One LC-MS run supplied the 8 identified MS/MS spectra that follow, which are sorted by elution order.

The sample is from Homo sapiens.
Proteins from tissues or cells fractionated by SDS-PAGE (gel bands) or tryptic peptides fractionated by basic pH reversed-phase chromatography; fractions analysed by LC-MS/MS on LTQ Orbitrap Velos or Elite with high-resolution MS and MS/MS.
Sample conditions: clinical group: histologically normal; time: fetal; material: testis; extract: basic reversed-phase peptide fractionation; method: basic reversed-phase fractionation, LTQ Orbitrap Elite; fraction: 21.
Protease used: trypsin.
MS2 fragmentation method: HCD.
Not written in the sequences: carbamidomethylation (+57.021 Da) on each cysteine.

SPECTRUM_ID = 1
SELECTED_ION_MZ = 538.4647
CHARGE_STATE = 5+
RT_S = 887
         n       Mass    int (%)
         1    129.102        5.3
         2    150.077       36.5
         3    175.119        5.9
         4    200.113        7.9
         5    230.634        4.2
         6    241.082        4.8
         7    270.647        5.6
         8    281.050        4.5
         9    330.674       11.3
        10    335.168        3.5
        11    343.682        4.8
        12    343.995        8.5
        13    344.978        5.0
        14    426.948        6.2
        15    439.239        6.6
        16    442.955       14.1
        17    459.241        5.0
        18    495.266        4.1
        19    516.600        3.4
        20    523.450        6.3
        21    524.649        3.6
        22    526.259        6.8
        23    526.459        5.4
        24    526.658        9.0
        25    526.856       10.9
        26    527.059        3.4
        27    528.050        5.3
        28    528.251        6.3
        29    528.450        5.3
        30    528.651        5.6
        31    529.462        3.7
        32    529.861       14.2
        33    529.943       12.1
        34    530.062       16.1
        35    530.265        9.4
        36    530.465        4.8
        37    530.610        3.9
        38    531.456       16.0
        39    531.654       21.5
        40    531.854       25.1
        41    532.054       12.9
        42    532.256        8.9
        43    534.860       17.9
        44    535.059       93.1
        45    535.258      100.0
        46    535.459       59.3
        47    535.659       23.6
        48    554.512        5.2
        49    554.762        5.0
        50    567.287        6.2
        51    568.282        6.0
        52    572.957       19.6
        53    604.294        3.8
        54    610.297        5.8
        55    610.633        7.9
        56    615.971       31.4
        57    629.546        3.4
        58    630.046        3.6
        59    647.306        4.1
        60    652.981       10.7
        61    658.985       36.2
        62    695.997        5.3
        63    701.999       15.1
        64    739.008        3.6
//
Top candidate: [Carbamyl]-RKEQEEEEQKEREKEAERER
Estimated probability: 0.99
Share of listed intensity explained: 55%
From protein: Apoptotic chromatin condensation inducer in the nucleus (ACIN1, Q9UKV3)
Protein positions: 1252-1271
Taxon: Homo sapiens
Stretches of unproven order: K2-Q4, Q9-E13, K14-E15, A16-E17, R18-E19
Peaks accounted for: 175.119 y1; 230.634 y3(2+); 330.674 y5(2+); 459.241 y7(2+); 529.943 y12(3+); 572.957 y13(3+); 615.971 y14(3+); 658.985 y15(3+); 701.999 y16(3+); 200.113 b1; 439.239 b3-18; 568.282 b4-17; 534.860 precursor-18(5+); 535.059 precursor-17(5+); 535.258 precursor-17(5+) isotope; 535.459 precursor-17(5+) 2nd isotope; 535.659 precursor-17(5+) 3rd isotope

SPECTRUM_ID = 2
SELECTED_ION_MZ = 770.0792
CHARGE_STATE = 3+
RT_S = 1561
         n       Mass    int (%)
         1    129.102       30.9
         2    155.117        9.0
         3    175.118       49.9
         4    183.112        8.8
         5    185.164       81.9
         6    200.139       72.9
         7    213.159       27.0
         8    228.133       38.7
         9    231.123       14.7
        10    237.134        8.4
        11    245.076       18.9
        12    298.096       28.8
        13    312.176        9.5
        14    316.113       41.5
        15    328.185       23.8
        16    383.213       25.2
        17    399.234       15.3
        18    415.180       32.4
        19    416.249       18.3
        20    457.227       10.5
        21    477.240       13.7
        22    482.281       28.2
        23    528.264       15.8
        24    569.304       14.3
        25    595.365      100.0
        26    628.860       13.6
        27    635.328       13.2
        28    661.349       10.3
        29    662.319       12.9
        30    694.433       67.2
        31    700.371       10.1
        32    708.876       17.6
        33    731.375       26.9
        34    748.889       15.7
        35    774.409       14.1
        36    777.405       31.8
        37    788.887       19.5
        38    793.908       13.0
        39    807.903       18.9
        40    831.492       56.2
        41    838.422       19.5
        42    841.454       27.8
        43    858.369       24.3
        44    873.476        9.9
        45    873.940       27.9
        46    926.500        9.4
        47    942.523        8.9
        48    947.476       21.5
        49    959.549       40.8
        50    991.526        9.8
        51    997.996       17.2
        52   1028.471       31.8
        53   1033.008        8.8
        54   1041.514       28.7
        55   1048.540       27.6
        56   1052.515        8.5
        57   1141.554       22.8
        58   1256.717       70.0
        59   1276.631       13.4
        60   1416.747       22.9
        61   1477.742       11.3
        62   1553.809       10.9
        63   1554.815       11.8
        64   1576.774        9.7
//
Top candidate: IVDEAVKHCPTVQHVLVAHR
Estimated probability: 0.99
Share of listed intensity explained: 70%
From protein: Acetyl-coenzyme A synthetase 2-like, mitochondrial (ACSS1, Q9NUB1)
Protein positions: 234-253
Taxon: Homo sapiens
Stretches of unproven order: I1-V2, P10-V12
Peaks accounted for: 175.118 y1; 312.176 y2; 383.213 y3; 482.281 y4; 595.365 y5; 694.433 y6; 831.492 y7; 416.249 y7(2+); 959.549 y8; 1256.717 y11; 628.860 y11(2+); 1416.747 y12; 708.876 y12(2+); 1553.809 y13; 777.405 y13(2+); 841.454 y14(2+); 926.500 y16(2+); 1048.540 y18(2+); 213.159 b2; 328.185 b3; 457.227 b4; 528.264 b5; 1052.515 b9; 1477.742 b13; 807.903 b14(2+); 942.523 y8-17; 700.371 y12-17(2+); 185.164 a2; 200.139 internal VQ-28; 228.133 internal VQ; 237.134 internal HV; 245.076 internal DE; 298.096 internal HC; 316.113 internal DEA; 415.180 internal VDEA; 1554.815 y13 isotope

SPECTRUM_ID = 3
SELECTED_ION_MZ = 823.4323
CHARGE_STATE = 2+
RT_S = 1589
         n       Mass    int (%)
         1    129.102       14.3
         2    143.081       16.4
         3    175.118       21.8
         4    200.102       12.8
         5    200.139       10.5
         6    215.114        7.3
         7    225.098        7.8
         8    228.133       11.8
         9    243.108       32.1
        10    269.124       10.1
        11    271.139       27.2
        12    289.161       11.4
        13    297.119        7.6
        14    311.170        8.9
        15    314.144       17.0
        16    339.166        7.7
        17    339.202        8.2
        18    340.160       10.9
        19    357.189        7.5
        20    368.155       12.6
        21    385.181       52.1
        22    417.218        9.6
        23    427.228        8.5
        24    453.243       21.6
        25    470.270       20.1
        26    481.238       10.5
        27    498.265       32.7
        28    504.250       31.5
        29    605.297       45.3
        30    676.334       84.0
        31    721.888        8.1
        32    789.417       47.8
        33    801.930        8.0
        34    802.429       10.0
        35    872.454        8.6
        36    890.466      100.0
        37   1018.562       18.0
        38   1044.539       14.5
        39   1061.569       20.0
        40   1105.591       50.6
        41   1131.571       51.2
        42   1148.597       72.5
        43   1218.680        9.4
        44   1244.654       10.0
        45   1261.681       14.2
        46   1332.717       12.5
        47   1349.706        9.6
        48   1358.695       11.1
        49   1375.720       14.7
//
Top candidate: AAQNISK[Carbamyl]TIATSQNR
Estimated probability: 0.99
Share of listed intensity explained: 79%
From protein: Prohibitin-2 (PHB2, Q99623)
Protein positions: 256-270
Taxon: Homo sapiens
Stretches of unproven order: none
Peaks accounted for: 175.118 y1; 289.161 y2; 417.218 y3; 504.250 y4; 605.297 y5; 676.334 y6; 789.417 y7; 890.466 y8; 1061.569 y9; 1148.597 y10; 1261.681 y11; 1375.720 y12; 143.081 b2; 271.139 b3; 385.181 b4; 498.265 b5; 872.454 y8-18; 1044.539 y9-17; 1131.571 y10-17; 1244.654 y11-17; 1358.695 y12-17; 368.155 b4-17; 481.238 b5-17; 357.189 a4; 470.270 a5; 200.102 internal AQ; 200.139 internal NI-28; 215.114 internal QN-28; 228.133 internal NI; 243.108 internal QN; 314.144 internal AQN; 427.228 internal AQNI

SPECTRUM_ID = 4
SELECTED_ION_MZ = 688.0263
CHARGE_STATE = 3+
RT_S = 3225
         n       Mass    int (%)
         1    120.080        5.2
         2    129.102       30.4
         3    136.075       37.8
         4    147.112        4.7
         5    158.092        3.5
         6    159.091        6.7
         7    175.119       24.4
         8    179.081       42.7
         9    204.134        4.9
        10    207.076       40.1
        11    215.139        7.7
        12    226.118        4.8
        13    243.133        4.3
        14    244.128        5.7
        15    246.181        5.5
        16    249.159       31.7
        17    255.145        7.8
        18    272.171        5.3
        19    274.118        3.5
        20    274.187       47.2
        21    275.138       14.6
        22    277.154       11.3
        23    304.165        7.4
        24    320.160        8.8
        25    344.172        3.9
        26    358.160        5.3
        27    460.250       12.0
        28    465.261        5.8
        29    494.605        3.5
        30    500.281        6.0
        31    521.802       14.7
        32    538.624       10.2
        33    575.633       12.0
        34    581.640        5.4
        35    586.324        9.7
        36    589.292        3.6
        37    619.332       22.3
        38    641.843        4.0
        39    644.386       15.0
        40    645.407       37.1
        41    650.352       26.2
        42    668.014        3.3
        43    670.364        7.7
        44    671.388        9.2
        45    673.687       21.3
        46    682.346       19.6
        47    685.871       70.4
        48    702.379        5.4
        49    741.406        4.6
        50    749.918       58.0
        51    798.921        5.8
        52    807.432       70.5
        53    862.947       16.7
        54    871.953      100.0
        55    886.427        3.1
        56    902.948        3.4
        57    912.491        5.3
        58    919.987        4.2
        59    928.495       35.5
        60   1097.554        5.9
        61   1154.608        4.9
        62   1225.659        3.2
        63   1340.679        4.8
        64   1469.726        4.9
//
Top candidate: [Carbamyl]-YLEDKAQELARLEGEVR
Estimated probability: 0.99
Share of listed intensity explained: 72%
From protein: Laminin subunit beta-1 (LAMB1, P07942)
Protein positions: 1753-1769
Taxon: Homo sapiens
Stretches of unproven order: A10-R11, G14-E15
Peaks accounted for: 175.119 y1; 274.187 y2; 460.250 y4; 589.292 y5; 702.379 y6; 465.261 y8(2+); 521.802 y9(2+); 586.324 y10(2+); 650.352 y11(2+); 685.871 y12(2+); 749.918 y13(2+); 807.432 y14(2+); 538.624 y14(3+); 871.953 y15(2+); 581.640 y15(3+); 928.495 y16(2+); 619.332 y16(3+); 207.076 b1; 320.160 b2; 158.092 y1-17; 912.491 y8-17; 1154.608 y10-17; 641.843 y11-17(2+); 741.406 y13-17(2+); 798.921 y14-17(2+); 862.947 y15-18(2+); 919.987 y16-17(2+); 886.427 b15-17(2+); 179.081 a1; 682.346 precursor-17(3+); 215.139 internal LE-28; 243.133 internal LE; 244.128 internal DK; 358.160 internal LED; 136.075 imm Y

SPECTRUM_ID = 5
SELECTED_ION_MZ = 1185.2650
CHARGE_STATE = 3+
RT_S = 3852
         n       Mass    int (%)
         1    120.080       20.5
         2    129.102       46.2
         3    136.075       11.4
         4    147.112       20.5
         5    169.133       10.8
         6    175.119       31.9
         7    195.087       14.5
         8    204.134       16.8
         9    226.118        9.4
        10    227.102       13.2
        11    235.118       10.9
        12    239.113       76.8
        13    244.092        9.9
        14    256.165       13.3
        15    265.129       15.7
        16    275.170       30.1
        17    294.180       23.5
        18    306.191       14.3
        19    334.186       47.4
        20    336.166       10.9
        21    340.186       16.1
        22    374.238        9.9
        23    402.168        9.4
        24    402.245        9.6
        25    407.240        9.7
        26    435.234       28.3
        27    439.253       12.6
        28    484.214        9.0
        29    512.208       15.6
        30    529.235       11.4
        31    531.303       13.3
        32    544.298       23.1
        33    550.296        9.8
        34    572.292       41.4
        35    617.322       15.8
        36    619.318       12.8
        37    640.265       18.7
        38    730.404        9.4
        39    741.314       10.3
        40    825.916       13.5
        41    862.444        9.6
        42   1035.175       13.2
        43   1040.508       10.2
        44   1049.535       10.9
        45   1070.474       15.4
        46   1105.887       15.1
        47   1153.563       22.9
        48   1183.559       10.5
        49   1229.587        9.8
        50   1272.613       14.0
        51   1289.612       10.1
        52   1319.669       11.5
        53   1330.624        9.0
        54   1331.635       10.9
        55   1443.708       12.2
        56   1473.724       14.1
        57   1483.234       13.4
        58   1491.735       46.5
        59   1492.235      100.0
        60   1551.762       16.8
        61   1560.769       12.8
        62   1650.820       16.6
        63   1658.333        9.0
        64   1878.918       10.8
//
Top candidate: THPVHPELVSGTFLCLDCQTVIRDVEQQFK
Estimated probability: 0.90
Share of listed intensity explained: 57%
From protein: DNA replication licensing factor MCM6 (MCM6, Q14566)
Protein positions: 144-173
Taxon: Homo sapiens
Stretches of unproven order: T1-H2, P6-V9, S10-C15, L16-D17, C18-I22, R23-E26
Peaks accounted for: 147.112 y1; 294.180 y2; 550.296 y4; 1049.535 y8; 1650.820 y13; 825.916 y13(2+); 1878.918 y15; 1272.613 y21(2+); 1491.735 y25(2+); 1658.333 y28(2+); 1105.887 y28(3+); 239.113 b2; 336.166 b3; 435.234 b4; 572.292 b5; 129.102 y1-18; 1483.234 y25-17(2+); 1551.762 y26-17(2+); 619.318 b12-18(2+); 407.240 a4; 544.298 a5; 334.186 internal HPV; 340.186 internal PEL; 439.253 internal PELV; 120.080 imm F; 1492.235 y25(2+) isotope

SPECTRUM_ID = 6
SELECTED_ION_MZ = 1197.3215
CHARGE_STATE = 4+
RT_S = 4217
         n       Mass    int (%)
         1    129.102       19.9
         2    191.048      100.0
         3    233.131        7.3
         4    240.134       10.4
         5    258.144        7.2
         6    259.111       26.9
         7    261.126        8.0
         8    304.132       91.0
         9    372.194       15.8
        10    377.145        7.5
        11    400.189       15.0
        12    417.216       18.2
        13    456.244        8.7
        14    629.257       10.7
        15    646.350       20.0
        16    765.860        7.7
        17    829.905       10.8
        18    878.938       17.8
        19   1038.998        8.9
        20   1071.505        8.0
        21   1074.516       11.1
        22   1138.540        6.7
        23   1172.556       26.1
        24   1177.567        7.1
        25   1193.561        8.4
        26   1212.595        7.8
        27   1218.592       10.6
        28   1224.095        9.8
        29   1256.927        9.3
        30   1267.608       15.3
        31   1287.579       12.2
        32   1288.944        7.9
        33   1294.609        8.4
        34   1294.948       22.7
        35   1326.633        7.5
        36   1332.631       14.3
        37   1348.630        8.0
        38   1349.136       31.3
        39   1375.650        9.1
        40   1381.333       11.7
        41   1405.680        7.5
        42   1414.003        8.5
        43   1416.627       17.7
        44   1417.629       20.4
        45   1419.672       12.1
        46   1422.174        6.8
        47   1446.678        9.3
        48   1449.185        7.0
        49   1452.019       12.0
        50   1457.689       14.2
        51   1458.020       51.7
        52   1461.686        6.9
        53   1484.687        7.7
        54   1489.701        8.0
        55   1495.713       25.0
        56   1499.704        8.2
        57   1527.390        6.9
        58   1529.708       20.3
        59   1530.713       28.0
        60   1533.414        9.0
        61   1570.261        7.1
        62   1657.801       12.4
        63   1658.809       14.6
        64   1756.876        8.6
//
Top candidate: [Carbamyl]-M[Oxidation]LLNDFLNDQNRDKNSIYSGLEAFGDVKLEDTYFDRDVEK
Estimated probability: 0.90
Share of listed intensity explained: 50%
From protein: Hydroxymethylglutaryl-CoA synthase, cytoplasmic (HMGCS1, Q01581)
Protein positions: 278-317
Taxon: Homo sapiens
Stretches of unproven order: N4-I17, Y18-L21, E22-D26, Y33-D35, R36-K40
Peaks accounted for: 646.350 y5; 1071.505 y8; 1172.556 y9; 1287.579 y10; 1416.627 y11; 1529.708 y12; 1657.801 y13; 1756.876 y14; 878.938 y14(2+); 1138.540 y19(2+); 1348.630 y23(2+); 191.048 b1; 304.132 b2; 417.216 b3; 129.102 y1-18; 258.144 y2-18; 240.134 b2-64; 629.257 b5-17; 1449.185 b25-18(2+); 377.145 internal NDF; 456.244 internal LLND; 1417.629 y11 isotope; 1530.713 y12 isotope; 1658.809 y13 isotope

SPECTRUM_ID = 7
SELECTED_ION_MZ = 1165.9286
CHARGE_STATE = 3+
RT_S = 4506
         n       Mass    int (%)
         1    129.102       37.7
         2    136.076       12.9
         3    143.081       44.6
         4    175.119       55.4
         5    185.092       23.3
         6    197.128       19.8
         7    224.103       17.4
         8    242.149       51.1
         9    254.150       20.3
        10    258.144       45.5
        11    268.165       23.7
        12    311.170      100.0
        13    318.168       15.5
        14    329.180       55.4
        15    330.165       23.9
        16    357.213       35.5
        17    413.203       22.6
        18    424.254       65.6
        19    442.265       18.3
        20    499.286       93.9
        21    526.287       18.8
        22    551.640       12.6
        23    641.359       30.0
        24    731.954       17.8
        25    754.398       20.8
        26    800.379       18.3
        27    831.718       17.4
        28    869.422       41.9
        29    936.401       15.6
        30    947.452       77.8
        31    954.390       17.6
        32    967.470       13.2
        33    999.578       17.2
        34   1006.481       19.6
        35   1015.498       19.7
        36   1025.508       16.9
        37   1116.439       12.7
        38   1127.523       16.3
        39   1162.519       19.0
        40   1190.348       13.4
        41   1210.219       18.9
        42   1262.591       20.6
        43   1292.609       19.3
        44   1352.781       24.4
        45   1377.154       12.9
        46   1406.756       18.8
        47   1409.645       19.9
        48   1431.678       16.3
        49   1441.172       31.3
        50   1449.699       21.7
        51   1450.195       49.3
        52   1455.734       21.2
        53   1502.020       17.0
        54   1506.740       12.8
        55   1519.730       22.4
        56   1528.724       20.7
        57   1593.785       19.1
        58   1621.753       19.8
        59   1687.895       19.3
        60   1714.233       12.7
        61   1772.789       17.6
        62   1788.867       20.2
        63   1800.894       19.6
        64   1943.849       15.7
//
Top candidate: [Carbamyl]-VVSIGVPVSELLDDPSGPAGSLTSVEFCGGTHLR
Estimated probability: 0.90
Share of listed intensity explained: 57%
From protein: Alanine--tRNA ligase, cytoplasmic (AARS1, P49588)
Protein positions: 696-729
Taxon: Homo sapiens
Stretches of unproven order: P7-D14, P15-G17, P18-T23, S24-E26, C28-L33
Peaks accounted for: 175.119 y1; 800.379 y7; 947.452 y8; 1262.591 y11; 1788.867 y17; 1015.498 y20(2+); 1449.699 y28(2+); 143.081 b1; 242.149 b2; 329.180 b3; 442.265 b4; 499.286 b5; 1006.481 y20-18(2+); 1441.172 y28-17(2+); 311.170 b3-18; 424.254 b4-18; 185.092 internal PS; 197.128 internal VP; 254.150 internal GVP; 258.144 internal SIG; 330.165 internal SEL; 357.213 internal VSIG; 413.203 internal PVSE; 526.287 internal PVSEL; 1450.195 y28(2+) isotope

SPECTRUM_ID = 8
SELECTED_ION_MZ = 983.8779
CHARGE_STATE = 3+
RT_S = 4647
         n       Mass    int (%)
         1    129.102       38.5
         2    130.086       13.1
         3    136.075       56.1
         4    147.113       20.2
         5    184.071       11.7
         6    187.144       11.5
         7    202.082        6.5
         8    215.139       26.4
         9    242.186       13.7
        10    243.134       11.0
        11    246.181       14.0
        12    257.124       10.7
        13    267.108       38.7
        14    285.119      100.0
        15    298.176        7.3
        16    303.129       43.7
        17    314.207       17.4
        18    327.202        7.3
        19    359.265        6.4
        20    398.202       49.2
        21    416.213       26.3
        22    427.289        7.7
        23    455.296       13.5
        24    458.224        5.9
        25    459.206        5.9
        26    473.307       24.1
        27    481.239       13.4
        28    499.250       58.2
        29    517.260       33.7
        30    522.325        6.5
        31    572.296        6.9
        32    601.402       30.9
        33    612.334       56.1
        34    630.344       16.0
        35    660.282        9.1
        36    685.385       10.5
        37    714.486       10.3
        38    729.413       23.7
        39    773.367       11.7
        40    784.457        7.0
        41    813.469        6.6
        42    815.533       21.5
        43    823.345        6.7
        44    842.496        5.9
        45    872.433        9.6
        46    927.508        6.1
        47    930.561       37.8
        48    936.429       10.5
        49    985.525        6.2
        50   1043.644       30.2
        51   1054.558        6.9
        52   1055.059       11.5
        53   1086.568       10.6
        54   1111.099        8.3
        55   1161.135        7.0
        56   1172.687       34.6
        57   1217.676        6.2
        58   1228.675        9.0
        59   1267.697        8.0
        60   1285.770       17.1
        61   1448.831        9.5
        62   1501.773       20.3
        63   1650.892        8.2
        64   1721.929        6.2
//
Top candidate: [Carbamyl]-GTTITLVLKEEASDYLELDTIKNLVK
Estimated probability: 0.99
Share of listed intensity explained: 84%
From protein: Endoplasmin (HSP90B1, P14625)
Protein positions: 244-269
Taxon: Homo sapiens
Stretches of unproven order: G1-T2, K9-E11, S13-D14
Peaks accounted for: 147.113 y1; 246.181 y2; 359.265 y3; 473.307 y4; 601.402 y5; 714.486 y6; 815.533 y7; 930.561 y8; 1043.644 y9; 522.325 y9(2+); 1172.687 y10; 1285.770 y11; 1448.831 y12; 1650.892 y14; 1721.929 y15; 1054.558 y18(2+); 1111.099 y19(2+); 1267.697 y22(2+); 202.082 b2; 303.129 b3; 416.213 b4; 517.260 b5; 630.344 b6; 729.413 b7; 842.496 b8; 1228.675 b11; 1501.773 b14; 129.102 y1-18; 130.086 y1-17; 455.296 y4-18; 184.071 b2-18; 285.119 b3-18; 398.202 b4-18; 499.250 b5-18; 612.334 b6-18; 187.144 internal TI-28; 215.139 internal TI; 242.186 internal LK; 243.134 internal LE; 314.207 internal TLV; 327.202 internal NLV; 427.289 internal ITLV; 458.224 internal KEEA; 459.206 internal ELDT; 136.075 imm Y; 1055.059 y18(2+) isotope